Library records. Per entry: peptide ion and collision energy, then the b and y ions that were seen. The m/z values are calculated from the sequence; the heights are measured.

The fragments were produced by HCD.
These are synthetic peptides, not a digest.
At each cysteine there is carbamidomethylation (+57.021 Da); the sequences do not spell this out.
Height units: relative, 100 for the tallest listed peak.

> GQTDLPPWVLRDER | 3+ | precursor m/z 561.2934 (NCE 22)
• 186.087 — 22 "b2",
• 287.135 — 6 "b3",
• 304.162 — 8 "y2",
• 402.162 — 2 "b4",
• 515.246 — 5 "b5",
• 535.791 — 2 "y8^2",
• 584.317 — 62 "y9^2",
• 640.859 — 22 "y10^2",
• 698.373 — 30 "y11^2",
• 748.896 — 100 "y12^2"

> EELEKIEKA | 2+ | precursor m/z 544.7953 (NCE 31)
• 218.150 — 53 "y2",
• 259.092 — 77 "b2",
• 347.193 — 32 "y3",
• 372.177 — 11 "b3",
• 415.753 — 35 "y7^2",
• 460.277 — 32 "y4",
• 480.274 — 19 "y8^2",
• 500.271 — 69 "b8^2",
• 588.372 — 53 "y5",
• 717.414 — 73 "y6",
• 742.398 — 13 "b6",
• 830.498 — 100 "y7",
• 871.441 — 27 "b7",
• 959.541 — 9 "y8"

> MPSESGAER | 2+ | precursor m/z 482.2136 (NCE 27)
• 175.119 — 4 "y1",
• 229.101 — 7 "b2",
• 316.133 — 3 "b3",
• 368.167 — 2 "y7^2",
• 416.693 — 100 "y8^2",
• 432.220 — 5 "y4",
• 445.175 — 3 "b4",
• 519.252 — 16 "y5",
• 532.207 — 2 "b5",
• 648.295 — 9 "y6",
• 735.327 — 38 "y7",
• 832.380 — 37 "y8"

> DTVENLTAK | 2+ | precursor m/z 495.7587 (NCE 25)
• 147.113 — 11 "y1",
• 217.082 — 42 "b2",
• 218.150 — 7 "y2",
• 316.150 — 6 "b3",
• 319.198 — 10 "y3",
• 338.187 — 6 "y6^2",
• 387.721 — 33 "y7^2",
• 432.282 — 3 "y4",
• 438.245 — 6 "y8^2",
• 445.193 — 2 "b4",
• 546.325 — 23 "y5",
• 675.367 — 100 "y6",
• 774.436 — 80 "y7"

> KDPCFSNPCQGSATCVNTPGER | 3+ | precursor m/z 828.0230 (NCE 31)
• 175.119 — 22 "y1",
• 244.129 — 20 "b2",
• 361.183 — 5 "y3",
• 458.236 — 99 "y4",
• 466.716 — 8 "y8^2",
• 473.708 — 12 "b8^2",
• 501.213 — 20 "b4",
• 517.240 — 7 "y9^2",
• 559.283 — 34 "y5",
• 646.263 — 8 "b11^2",
• 648.281 — 25 "b5",
• 673.326 — 100 "y6",
• 735.313 — 15 "b6",
• 768.830 — 6 "y14^2",
• 772.395 — 55 "y7",
• 817.357 — 24 "y15^2",
• 849.356 — 77 "b7",
• 932.425 — 68 "y8",
• 946.409 — 7 "b8",
• 1033.473 — 75 "y9",
• 1104.510 — 39 "y10",
• 1191.542 — 17 "y11",
• 1234.498 — 8 "b10",
• 1248.564 — 47 "y12",
• 1376.622 — 12 "y13"

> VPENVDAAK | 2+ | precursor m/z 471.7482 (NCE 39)
• 147.113 — 62 "y1",
• 197.128 — 11 "b2",
• 218.150 — 32 "y2",
• 289.187 — 61 "y3",
• 404.214 — 51 "y4",
• 422.214 — 92 "y8^2",
• 440.214 — 22 "b4",
• 503.282 — 22 "y5",
• 617.325 — 86 "y6",
• 654.309 — 4 "b6",
• 746.368 — 100 "y7",
• 843.421 — 34 "y8"

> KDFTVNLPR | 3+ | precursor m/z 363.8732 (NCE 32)
• 136.589 — 5 "y2^2",
• 175.119 — 75 "y1",
• 244.129 — 31 "b2",
• 272.172 — 98 "y2",
• 385.256 — 24 "y3",
• 391.198 — 17 "b3",
• 492.245 — 27 "b4",
• 499.299 — 100 "y4",
• 591.314 — 8 "b5",
• 598.367 — 15 "y5",
• 705.357 — 3 "b6"

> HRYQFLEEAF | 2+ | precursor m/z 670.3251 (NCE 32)
• 166.086 — 70 "y1",
• 237.123 — 30 "y2",
• 294.167 — 15 "b2",
• 366.166 — 2 "y3",
• 366.682 — 62 "b5^2",
• 423.224 — 50 "b6^2",
• 457.231 — 4 "b3",
• 487.746 — 100 "b7^2",
• 552.267 — 88 "b8^2",
• 585.289 — 27 "b4",
• 587.786 — 23 "b9^2",
• 732.358 — 55 "b5",
• 845.442 — 53 "b6",
• 974.484 — 61 "b7",
• 1103.527 — 49 "b8",
• 1174.564 — 16 "b9",
• 1202.584 — 4 "y9"

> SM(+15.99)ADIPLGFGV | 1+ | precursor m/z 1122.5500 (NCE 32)
• 175.108 — 5 "y2",
• 235.075 — 12 "b2",
• 306.112 — 4 "b3",
• 322.176 — 3 "y3",
• 379.198 — 6 "y4",
• 421.139 — 33 "b4",
• 492.282 — 3 "y5",
• 534.223 — 10 "b5",
• 589.334 — 100 "y6",
• 631.276 — 7 "b6",
• 702.419 — 4 "y7",
• 744.360 — 2 "b7",
• 801.381 — 1 "b8",
• 948.450 — 2 "b9"

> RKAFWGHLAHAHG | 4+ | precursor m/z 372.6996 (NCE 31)
• 178.624 — 7 "b3^2",
• 211.101 — 15 "y4^2",
• 213.098 — 63 "y2",
• 246.619 — 6 "y5^2",
• 252.158 — 8 "b4^2",
• 284.135 — 29 "y3",
• 285.203 — 14 "b2",
• 295.161 — 14 "b7^3",
• 303.161 — 8 "y6^2",
• 345.198 — 3 "b5^2",
• 356.240 — 14 "b3",
• 371.691 — 17 "y7^2",
• 373.708 — 6 "b6^2",
• 400.202 — 28 "y8^2",
• 402.221 — 8 "b10^3",
• 421.194 — 18 "y4",
• 442.238 — 100 "b7^2",
• 492.231 — 34 "y5",
• 493.241 — 22 "y9^2",
• 498.780 — 14 "b8^2",
• 503.309 — 11 "b4",
• 534.299 — 15 "b9^2",
• 566.775 — 2 "y10^2",
• 602.828 — 5 "b10^2",
• 605.315 — 16 "y6",
• 689.388 — 2 "b5",
• 746.410 — 12 "b6",
• 799.396 — 4 "y8",
• 1067.590 — 4 "b9"

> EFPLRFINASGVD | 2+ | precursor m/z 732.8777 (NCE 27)
• 134.045 — 8 "y1",
• 233.113 — 32 "y2",
• 277.118 — 26 "b2",
• 290.135 — 12 "y3",
• 377.167 — 22 "y4",
• 448.204 — 8 "y5",
• 509.279 — 5 "b8^2",
• 544.798 — 13 "b9^2",
• 562.247 — 8 "y6",
• 588.314 — 7 "b10^2",
• 594.822 — 52 "y11^2",
• 616.825 — 18 "b11^2",
• 643.356 — 15 "b5",
• 666.359 — 7 "b12^2",
• 790.425 — 9 "b6",
• 903.509 — 40 "b7",
• 978.500 — 6 "y9",
• 1017.552 — 22 "b8",
• 1088.589 — 33 "b9",
• 1091.584 — 4 "y10",
• 1175.621 — 33 "b10",
• 1188.637 — 55 "y11",
• 1232.642 — 100 "b11"